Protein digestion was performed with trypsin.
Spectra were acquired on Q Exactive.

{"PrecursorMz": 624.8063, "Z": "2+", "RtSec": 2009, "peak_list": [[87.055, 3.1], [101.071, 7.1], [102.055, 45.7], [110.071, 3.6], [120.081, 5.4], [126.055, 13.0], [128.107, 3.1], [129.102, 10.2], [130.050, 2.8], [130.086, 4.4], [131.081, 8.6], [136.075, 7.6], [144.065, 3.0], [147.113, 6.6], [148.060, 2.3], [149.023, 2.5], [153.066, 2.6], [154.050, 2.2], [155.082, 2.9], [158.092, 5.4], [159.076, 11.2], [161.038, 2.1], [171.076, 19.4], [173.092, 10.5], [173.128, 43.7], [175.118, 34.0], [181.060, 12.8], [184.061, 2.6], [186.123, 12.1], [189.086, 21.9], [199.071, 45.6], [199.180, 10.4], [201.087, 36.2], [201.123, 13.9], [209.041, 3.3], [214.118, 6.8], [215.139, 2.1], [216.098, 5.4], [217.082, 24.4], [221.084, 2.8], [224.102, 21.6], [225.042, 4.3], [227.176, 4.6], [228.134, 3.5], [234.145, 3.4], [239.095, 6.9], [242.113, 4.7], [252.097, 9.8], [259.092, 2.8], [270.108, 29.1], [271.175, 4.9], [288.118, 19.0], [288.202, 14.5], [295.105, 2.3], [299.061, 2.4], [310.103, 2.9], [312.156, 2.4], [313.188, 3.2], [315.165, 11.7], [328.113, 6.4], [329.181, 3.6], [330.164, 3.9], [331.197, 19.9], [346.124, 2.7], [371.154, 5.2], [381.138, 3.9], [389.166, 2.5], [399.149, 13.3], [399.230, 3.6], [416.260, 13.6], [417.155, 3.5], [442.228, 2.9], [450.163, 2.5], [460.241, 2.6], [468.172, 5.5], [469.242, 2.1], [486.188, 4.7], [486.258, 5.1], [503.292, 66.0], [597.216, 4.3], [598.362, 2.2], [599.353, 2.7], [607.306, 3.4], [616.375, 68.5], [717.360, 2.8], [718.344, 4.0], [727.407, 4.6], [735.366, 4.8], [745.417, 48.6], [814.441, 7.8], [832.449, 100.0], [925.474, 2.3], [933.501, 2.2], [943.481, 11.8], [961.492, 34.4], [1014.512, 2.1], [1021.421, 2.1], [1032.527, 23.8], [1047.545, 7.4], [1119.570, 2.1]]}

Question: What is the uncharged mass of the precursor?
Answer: It comes to 1247.598 Da, via (m/z − 1.00728) × 2.

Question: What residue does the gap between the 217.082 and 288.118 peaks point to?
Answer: Gap of 71.036 observed, consistent with residue mass 71.037 for alanine (A).

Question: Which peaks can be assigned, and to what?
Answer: y1 175.118 | y2 288.202 | y3 416.260 | y4 503.292 | y5 616.375 | y6 745.417 | y7 832.449 | y8 961.492 | y9 1032.527 | y10 1119.570 | b2 217.082 | b3 288.118 | y1-NH3 158.092 | y2-NH3 271.175 | y3-NH3 399.230 | y5-H2O 598.362 | y5-NH3 599.353 | y6-H2O 727.407 | y7-H2O 814.441 | y8-H2O 943.481 | y9-H2O 1014.512 | b2-H2O 199.071 | b3-H2O 270.108 | b4-H2O 399.149 | a1 102.055 | a2 189.086 | internal SA-CO 131.081 | internal SA 159.076 | internal AE-CO 173.092 | internal LS-CO 173.128 | internal AE 201.087 | internal LS 201.123 | internal SQ 216.098 | internal SEL-H2O 312.156 | internal ESE-H2O 328.113 | internal LSQ 329.181 | internal SEL 330.164 | internal ESE 346.124 | Q immonium 101.071

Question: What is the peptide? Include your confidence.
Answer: ESAESELSQLR
Confidence: secure, 99%

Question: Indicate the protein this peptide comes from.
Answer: Golgin A3 (GOLGA3, A0A8C0PBI3), residues 1008 to 1018.

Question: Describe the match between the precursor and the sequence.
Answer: Theoretical m/z = 624.8070, thus error = -1.1 ppm.

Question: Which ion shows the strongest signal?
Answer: m/z 832.449 is identified as y7, representing the last 7 residues (SELSQLR), charge 1+.

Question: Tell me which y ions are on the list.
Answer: y1, y2, y3, y4, y5, y6, y7, y8, y9 and y10.